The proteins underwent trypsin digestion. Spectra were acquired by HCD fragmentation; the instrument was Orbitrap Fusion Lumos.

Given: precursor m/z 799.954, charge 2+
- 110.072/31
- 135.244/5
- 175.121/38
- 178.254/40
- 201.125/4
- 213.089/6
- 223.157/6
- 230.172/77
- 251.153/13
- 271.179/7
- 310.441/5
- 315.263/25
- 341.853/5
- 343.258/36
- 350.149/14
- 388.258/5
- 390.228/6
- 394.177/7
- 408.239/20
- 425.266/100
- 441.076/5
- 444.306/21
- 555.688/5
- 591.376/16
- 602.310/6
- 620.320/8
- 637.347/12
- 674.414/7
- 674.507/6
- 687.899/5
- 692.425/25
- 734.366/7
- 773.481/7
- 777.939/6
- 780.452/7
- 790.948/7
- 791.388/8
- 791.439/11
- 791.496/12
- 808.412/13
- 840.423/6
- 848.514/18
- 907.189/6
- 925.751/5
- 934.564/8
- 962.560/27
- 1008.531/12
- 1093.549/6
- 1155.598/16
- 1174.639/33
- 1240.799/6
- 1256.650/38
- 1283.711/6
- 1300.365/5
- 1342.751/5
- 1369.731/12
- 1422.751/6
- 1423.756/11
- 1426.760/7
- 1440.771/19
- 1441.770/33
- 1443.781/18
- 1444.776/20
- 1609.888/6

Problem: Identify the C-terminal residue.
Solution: R = arginine.

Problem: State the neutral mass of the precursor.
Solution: (m/z − 1.00728) × 2 = 1597.893 Da.

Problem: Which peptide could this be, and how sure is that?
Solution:
1. [TMT6plex]-LTFTVGNPDHLR	0.99

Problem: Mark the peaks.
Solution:
ion	m/z
y1	175.121
y3	425.266
y5	637.347
y7	808.412
y9	1008.531
y10	1155.598
y11	1256.650
b1	343.258
b2	444.306
b3	591.376
b4	692.425
b5	791.496
b6	848.514
b7	962.560
b9	1174.639
y2-NH3	271.179
y3-NH3	408.239
y5-NH3	620.320
y6-NH3	734.366
y7-NH3	791.388
b4-H2O	674.414
b5-H2O	773.481
a1	315.263
a7	934.564
prec-H2O(2+)	790.948
prec-NH3(2+)	791.439
internal TV	201.125
internal PD	213.089
internal HL-CO	223.157
internal HL	251.153
internal PDH	350.149
imm H	110.072
whole tag	230.172

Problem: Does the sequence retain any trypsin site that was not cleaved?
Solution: No missed cleavages.

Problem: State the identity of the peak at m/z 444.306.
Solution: The peak at m/z 444.306 is b2: the first 2 residues (LT), charge 1+.

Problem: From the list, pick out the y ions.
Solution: y1, y3, y5, y7, y9, y10 and y11.